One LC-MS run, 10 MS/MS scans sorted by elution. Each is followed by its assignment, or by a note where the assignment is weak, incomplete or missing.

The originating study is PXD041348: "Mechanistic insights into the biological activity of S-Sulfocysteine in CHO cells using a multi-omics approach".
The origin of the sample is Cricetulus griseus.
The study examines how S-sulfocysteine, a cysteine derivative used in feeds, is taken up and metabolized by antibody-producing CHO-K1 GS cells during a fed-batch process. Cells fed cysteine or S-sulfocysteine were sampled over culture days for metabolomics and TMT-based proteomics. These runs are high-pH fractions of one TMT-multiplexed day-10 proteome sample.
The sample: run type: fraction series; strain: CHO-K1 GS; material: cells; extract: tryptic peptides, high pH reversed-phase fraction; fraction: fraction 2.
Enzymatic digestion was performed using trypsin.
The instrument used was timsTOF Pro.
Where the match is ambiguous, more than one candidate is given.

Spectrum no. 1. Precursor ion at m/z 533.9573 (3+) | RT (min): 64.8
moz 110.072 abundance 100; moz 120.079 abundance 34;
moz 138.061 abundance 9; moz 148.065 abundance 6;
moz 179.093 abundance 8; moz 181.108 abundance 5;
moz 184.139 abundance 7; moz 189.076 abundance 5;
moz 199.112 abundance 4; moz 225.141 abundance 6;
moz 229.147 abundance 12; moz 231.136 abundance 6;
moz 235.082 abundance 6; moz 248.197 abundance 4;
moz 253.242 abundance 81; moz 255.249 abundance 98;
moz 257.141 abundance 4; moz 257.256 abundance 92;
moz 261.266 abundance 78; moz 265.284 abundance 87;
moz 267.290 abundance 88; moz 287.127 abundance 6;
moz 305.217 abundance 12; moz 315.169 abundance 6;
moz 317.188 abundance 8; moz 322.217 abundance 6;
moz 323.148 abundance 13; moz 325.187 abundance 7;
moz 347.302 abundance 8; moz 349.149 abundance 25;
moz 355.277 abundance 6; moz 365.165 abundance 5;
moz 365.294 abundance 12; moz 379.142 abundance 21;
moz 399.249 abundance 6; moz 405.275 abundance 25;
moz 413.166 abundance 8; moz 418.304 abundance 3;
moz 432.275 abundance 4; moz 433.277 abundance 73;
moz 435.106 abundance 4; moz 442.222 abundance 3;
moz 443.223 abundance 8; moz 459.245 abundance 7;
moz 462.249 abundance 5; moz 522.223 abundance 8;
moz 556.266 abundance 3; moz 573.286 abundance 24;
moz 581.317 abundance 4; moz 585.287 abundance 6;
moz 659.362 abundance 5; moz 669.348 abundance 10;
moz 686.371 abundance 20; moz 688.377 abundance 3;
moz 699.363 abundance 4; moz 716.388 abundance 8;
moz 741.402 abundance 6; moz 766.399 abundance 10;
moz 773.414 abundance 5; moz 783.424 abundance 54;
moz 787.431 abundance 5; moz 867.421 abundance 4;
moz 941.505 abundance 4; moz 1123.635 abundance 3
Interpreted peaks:
y3 +HFR 459.245
y4 +N 573.286
y5 +L 686.371
y6 +P 783.424
b1 +(tmtpro)-Q 433.277
b3 +PE 659.362
b4 +G 716.388
y3-NH3 442.222
y4-NH3 556.266
y5-NH3 669.348
y6-NH3 766.399
y8-H2O^2+ 462.249
b4-NH3 699.363
a1 405.275
internal-PLN 325.187
H immonium 110.072
F immonium 120.079
Best candidate: (tmtpro)-QPEGTPLNHFR
Match probability: 99%

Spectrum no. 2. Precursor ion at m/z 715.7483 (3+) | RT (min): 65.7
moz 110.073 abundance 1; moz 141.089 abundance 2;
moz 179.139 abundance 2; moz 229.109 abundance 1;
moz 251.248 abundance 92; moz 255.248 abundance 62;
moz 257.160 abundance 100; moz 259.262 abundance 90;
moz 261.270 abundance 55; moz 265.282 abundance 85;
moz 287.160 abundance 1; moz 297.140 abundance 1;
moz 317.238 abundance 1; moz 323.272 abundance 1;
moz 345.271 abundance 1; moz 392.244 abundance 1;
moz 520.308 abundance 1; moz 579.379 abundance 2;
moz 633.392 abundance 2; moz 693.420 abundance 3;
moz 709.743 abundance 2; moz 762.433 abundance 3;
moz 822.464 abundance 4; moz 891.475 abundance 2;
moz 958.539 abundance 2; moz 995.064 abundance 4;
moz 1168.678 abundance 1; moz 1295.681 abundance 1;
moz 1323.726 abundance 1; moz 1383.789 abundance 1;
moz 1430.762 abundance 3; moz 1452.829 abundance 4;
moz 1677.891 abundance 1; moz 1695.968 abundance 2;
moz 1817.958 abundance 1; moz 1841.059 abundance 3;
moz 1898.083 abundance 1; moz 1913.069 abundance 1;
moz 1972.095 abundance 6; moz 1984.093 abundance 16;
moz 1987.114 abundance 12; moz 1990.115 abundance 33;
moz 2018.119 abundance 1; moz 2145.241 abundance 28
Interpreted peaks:
y2 +QK(tmtpro) 579.379
y3 +N 693.420
y4 +E 822.464
y6 +EK(tmtpro) 1383.789
b1 +(tmtpro)-S 392.244
b2 +Q 520.308
b3 +L 633.392
b4 +E 762.433
b5 +E 891.475
b7 +K(tmtpro)E 1452.829
b9-NH3 1677.891
precursor-H2O^3+ 709.743
precursor 2145.241
Best candidate: (tmtpro)-SQLEEK(tmtpro)ENQK(tmtpro)
Match probability: 90%

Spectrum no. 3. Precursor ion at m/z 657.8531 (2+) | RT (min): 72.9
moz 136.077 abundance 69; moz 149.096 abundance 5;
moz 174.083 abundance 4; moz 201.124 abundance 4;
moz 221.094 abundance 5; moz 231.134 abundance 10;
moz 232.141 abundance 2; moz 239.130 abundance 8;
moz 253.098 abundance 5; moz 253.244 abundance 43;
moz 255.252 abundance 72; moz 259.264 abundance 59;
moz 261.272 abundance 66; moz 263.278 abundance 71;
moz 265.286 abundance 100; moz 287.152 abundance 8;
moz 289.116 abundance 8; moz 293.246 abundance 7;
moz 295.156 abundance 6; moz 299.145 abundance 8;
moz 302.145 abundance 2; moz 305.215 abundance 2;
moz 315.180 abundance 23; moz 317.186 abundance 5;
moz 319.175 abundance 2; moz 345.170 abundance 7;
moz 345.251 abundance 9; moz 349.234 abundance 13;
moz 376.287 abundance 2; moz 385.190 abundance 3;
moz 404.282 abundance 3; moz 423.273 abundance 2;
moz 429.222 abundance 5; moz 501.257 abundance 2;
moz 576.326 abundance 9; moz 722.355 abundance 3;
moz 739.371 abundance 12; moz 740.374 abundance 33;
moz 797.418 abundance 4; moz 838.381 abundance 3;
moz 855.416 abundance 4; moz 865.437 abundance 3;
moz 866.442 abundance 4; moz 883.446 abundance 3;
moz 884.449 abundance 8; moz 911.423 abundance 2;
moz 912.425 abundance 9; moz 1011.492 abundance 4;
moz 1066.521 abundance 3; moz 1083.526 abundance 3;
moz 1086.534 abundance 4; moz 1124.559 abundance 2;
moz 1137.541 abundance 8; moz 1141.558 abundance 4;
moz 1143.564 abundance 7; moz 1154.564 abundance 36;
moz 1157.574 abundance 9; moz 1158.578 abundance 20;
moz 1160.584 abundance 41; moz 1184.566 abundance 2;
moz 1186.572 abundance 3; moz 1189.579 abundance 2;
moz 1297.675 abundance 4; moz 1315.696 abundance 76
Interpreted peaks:
y2 +GR 232.141
y3 +S 319.175
y7 739.371
y9 +GD 911.423
b1 +(tmtpro)-V 404.282
b3 +GD 576.326
b6 +YGS 883.446
y3-NH3 302.145
y7-NH3 722.355
b6-H2O 865.437
a1 376.287
Y immonium 136.077
tag ion 305.215
Best candidate: (tmtpro)-VGDYGSLSGR
Match probability: 90%

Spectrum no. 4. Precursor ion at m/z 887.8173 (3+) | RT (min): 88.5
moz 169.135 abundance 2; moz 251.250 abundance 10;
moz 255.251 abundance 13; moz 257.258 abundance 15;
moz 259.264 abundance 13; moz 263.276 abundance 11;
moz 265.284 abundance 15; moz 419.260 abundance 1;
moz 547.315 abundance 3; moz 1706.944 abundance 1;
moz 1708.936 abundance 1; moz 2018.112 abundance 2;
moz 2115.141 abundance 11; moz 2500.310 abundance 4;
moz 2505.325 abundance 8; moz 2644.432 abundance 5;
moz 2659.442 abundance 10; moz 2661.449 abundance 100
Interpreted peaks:
y14 1706.944
y17 +PVD 2018.112
y18 +P 2115.141
b1 +(tmtpro)-N 419.260
b2 +Q 547.315
precursor 2661.449
Best candidate: (tmtpro)-NQPPVDEGATGASQGLLDRK(tmtpro)
Match probability: 60%

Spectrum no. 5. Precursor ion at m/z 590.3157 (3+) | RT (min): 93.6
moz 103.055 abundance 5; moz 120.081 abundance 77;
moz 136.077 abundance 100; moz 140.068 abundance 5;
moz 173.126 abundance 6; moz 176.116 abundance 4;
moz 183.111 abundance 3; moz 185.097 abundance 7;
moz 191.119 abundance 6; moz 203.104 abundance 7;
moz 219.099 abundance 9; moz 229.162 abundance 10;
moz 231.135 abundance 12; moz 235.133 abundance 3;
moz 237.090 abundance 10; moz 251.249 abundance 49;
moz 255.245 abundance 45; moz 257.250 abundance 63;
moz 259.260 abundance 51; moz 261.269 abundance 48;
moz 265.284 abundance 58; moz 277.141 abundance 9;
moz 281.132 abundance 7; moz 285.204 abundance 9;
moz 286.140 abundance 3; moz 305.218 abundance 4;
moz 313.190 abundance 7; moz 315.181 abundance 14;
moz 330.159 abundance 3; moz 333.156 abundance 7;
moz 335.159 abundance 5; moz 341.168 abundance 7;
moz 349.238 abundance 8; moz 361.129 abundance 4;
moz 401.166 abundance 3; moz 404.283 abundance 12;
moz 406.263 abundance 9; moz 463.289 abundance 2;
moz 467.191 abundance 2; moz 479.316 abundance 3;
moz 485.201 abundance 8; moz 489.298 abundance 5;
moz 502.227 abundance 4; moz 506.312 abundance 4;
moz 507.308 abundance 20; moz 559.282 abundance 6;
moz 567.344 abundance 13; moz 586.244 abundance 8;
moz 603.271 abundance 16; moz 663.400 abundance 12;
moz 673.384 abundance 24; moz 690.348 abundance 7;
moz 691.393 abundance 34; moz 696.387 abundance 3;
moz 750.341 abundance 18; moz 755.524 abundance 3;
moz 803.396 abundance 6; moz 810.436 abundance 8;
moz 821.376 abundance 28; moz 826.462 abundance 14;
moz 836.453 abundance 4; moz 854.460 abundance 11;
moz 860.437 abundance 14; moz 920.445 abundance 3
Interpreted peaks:
y5 690.348
y7 +GL 860.437
b1 +(tmtpro)-V 404.283
b2 +Y 567.344
b3 +E 696.387
b4 +N 810.436
Y immonium 136.077
Best candidate: (tmtpro)-VYENVGLMQQQR
Match probability: 95%

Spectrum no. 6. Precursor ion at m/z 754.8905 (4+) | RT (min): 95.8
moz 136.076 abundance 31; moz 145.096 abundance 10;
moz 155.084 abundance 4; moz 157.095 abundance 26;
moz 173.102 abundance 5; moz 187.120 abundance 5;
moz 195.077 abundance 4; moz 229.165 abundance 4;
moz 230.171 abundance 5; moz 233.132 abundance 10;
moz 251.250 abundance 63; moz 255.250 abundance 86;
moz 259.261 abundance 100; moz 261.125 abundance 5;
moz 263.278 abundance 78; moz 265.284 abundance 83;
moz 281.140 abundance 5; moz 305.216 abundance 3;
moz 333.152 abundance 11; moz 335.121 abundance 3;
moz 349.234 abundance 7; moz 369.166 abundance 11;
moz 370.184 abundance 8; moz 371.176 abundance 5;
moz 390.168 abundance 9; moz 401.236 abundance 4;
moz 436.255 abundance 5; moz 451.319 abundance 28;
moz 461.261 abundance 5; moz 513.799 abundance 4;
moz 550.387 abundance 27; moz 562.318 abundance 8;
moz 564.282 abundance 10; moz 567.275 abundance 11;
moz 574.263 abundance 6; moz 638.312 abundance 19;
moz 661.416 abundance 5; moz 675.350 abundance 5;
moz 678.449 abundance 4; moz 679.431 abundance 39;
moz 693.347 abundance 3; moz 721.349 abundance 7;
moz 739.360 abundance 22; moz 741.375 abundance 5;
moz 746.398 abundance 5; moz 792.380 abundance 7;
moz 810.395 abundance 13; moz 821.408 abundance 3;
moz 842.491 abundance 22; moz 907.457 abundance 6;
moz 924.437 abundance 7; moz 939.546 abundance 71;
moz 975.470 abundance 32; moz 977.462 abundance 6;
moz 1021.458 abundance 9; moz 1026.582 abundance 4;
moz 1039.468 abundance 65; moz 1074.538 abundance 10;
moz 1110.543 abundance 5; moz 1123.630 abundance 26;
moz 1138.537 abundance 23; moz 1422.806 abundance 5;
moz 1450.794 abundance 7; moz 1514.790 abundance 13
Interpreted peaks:
y4 564.282
y7 +TLE 907.457
b1 +(tmtpro)-M 436.255
b4 +QQE 821.408
b7 +NM(ox)K(tmtpro) 1514.790
b3-NH3 675.350
b7-CH4SO 1450.794
Y immonium 136.076
tag ion 305.216
Best candidate: (tmtpro)-MQQENM(ox)K(tmtpro)PQEQLTLEPYER
Match probability: 45%
Could also be: (tmtpro)-M(ox)QQENMK(tmtpro)PQEQLTLEPYER (5%)
The site of the modification is ambiguous.
Another precursor seems to contribute: (tmtpro)-M(ox)DATANDVPSPYEVK(tmtpro) (3+), giving y1 451.319, y2 550.387, b2 567.275, b3 638.312, y3 679.431, b4 739.360, b5 810.395, y4 842.491, b6 924.437, y5 939.546, y6 1026.582, b7 1039.468, y7 1123.630, b8 1138.537

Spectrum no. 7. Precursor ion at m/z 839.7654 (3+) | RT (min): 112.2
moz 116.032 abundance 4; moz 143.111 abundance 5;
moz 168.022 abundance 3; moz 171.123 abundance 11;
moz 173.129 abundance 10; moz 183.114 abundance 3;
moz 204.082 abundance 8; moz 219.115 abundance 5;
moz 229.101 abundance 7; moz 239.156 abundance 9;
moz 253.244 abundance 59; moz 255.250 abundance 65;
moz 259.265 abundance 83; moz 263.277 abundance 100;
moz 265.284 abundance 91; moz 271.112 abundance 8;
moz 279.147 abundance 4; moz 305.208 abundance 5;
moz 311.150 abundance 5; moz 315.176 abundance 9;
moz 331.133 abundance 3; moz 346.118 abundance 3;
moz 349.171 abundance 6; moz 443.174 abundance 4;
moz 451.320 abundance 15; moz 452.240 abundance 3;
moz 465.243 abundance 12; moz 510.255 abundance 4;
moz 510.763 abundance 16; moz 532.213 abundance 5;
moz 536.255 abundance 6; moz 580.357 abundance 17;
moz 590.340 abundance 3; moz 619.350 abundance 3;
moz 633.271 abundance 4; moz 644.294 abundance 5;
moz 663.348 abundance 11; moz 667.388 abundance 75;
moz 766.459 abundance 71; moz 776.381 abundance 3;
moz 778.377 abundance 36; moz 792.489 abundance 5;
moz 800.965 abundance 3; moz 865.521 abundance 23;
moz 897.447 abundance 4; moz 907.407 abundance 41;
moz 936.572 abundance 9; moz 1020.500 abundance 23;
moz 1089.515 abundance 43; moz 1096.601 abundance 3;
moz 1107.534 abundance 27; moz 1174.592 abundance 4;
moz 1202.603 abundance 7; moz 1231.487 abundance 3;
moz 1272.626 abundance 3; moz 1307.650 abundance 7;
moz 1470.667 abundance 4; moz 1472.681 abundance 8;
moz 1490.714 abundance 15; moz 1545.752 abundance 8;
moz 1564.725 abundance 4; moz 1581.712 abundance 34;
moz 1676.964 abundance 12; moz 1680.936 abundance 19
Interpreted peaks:
y1 +K(tmtpro) 451.320
y2 +E 580.357
y3 +S 667.388
y4 +V 766.459
y5 +V 865.521
y6 +A 936.572
y7 +C(cam) 1096.601
b1 +(tmtpro)-C(cam) 465.243
b3 +PT 663.348
b4 +D 778.377
b5 +E 907.407
b6 +L 1020.500
b7 +S 1107.534
b9 +LS 1307.650
b11 +NC(cam) 1581.712
b7-H2O 1089.515
b8-H2O 1202.603
b11-NH3 1564.725
internal-NC(cam)A 346.118
internal-PTDE 443.174
Best candidate: (tmtpro)-C(cam)PTDELSLSNC(cam)AVVSEK(tmtpro)
Match probability: 99%

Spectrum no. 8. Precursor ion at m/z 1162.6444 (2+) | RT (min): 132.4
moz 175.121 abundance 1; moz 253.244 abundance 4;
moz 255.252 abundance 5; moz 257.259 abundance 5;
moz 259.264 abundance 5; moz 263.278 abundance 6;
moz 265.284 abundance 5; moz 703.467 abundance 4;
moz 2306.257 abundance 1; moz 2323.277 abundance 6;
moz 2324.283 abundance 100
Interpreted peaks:
y1 +R 175.121
b4 703.467
precursor 2324.283
Best candidate: (tmtpro)-ILATPPQEDAPSVDIANIR
Match probability: 60%

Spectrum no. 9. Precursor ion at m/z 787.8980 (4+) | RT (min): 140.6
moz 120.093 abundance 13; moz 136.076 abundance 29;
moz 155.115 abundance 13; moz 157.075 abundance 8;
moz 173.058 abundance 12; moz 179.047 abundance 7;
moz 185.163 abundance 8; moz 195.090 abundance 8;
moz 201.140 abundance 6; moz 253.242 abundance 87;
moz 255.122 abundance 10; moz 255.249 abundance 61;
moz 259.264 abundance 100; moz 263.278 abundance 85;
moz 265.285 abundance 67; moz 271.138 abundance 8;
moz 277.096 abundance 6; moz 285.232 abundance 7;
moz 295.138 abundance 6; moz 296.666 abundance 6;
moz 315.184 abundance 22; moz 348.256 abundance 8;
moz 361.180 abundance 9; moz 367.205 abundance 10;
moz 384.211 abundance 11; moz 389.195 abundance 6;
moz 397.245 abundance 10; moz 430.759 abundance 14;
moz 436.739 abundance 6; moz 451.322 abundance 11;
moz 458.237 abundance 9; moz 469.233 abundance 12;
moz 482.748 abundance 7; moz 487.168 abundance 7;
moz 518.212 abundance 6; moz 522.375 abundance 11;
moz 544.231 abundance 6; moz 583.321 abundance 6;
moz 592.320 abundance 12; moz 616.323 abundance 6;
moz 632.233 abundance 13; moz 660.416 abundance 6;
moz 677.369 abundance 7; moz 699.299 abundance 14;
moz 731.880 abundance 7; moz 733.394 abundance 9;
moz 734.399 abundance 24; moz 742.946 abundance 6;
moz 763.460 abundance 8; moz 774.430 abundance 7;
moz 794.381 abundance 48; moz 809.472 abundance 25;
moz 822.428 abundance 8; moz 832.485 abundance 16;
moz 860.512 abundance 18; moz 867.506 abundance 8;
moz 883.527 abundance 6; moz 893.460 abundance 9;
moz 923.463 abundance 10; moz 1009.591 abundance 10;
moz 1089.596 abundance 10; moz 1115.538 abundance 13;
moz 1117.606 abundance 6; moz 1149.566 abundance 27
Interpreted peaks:
y1 +K(tmtpro) 451.322
y5 809.472
y7 +LS 1009.591
b3 +(tmtpro)-AES 592.320
b5 +SD 794.381
b6 +V 893.460
b9 +ANA 1149.566
a1 348.256
Best candidate: (tmtpro)-AESSDVANAVLDGADC(cam)IM(ox)LSGETAK(tmtpro)
Match probability: 90%

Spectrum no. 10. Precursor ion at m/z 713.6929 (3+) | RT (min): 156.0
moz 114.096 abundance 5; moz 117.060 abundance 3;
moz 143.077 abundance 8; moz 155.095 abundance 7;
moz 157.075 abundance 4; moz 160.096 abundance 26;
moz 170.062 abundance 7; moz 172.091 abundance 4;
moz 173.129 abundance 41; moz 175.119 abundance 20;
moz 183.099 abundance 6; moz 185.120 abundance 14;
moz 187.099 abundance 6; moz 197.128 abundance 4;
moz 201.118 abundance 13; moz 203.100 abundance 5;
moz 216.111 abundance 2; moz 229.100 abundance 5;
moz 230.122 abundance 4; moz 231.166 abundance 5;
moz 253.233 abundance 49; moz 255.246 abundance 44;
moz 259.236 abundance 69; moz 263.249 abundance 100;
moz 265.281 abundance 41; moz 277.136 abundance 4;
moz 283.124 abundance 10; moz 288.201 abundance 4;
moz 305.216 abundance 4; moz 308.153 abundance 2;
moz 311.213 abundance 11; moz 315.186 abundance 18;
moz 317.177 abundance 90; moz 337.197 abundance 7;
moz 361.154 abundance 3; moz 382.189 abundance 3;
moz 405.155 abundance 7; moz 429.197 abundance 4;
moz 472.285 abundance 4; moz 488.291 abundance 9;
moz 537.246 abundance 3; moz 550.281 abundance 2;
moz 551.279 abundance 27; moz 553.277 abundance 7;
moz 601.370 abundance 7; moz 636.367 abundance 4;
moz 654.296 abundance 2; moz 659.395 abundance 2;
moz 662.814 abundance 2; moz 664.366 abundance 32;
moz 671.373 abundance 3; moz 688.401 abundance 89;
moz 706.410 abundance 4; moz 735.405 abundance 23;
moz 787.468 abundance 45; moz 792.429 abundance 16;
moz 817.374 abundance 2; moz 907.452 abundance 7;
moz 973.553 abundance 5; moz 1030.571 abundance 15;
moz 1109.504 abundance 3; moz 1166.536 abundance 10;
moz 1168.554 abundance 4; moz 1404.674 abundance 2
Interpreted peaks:
y1 +R 175.119
y2 +L 288.201
y4 +AE 488.291
y5 +L 601.370
y6 +S 688.401
y7 +V 787.468
y8 +W 973.553
y9 +G 1030.571
y13 1404.674
b2 +(tmtpro)-MD 551.279
b3 +L 664.366
b4 +A 735.405
b5 +G 792.429
b6 +D 907.452
b8 +SD 1109.504
b9 +G 1166.536
y6-NH3 671.373
a3 636.367
tag ion 305.216
Best candidate: (tmtpro)-MDLAGDSDGWVSLAELR
Match probability: 99%